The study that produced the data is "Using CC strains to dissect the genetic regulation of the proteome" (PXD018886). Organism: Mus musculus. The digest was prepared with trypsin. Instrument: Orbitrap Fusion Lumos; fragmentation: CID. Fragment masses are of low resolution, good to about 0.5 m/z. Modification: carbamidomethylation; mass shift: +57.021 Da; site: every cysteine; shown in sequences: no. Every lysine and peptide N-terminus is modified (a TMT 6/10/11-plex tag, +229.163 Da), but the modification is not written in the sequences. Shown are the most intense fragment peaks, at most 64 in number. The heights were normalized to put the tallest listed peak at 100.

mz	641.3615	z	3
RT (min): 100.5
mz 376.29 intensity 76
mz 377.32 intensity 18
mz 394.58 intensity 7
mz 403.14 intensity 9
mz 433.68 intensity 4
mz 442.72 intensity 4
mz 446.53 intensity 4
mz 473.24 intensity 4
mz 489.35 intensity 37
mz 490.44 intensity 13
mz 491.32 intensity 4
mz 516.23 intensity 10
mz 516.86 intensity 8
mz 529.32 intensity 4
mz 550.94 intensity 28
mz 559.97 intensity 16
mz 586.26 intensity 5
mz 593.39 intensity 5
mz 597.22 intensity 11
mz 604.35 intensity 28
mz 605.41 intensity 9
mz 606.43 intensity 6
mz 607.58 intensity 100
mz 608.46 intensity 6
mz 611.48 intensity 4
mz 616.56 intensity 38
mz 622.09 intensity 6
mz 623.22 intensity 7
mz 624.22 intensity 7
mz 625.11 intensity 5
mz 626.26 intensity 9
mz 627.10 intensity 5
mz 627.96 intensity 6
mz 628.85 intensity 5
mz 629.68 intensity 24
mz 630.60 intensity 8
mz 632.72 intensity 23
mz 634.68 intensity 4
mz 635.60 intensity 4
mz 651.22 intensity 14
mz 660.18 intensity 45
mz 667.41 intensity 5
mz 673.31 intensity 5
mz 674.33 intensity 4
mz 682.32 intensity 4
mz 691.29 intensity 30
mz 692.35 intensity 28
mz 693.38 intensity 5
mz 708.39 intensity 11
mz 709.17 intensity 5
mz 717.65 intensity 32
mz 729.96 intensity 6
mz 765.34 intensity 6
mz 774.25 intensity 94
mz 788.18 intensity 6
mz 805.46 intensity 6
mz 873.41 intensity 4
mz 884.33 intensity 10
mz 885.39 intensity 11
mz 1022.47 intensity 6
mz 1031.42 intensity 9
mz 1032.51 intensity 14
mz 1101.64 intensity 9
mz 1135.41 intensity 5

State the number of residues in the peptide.
12 residues in total.

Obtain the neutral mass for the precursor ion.
With 1.00728 as the proton mass, (m/z − 1.00728) × 3 = 1921.063 Da.

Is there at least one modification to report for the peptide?
Nope.

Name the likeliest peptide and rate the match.
YYQSLFSLSDLK
Est. probability: 99%

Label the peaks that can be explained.
y1 +K 376.29; y2 +L 489.35; y3 +D 604.35; y4 +S 691.29; b5 884.33; b6 +F 1031.42; b6²⁺ 516.23; b7²⁺ +S 559.97; b8²⁺ +L 616.56; b9²⁺ +S 660.18; b10²⁺ +D 717.65; b11²⁺ +L 774.25; b7-H2O²⁺ 550.94; b8-H2O²⁺ 607.58; b10-H2O²⁺ 708.39; y1 iso1 377.32; y2 iso1 490.44; y3 iso1 605.41

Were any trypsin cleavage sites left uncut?
No missed sites.

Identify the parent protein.
Ribosomal oxygenase 2 (Riox2, Q8CD15), residues 76 to 87.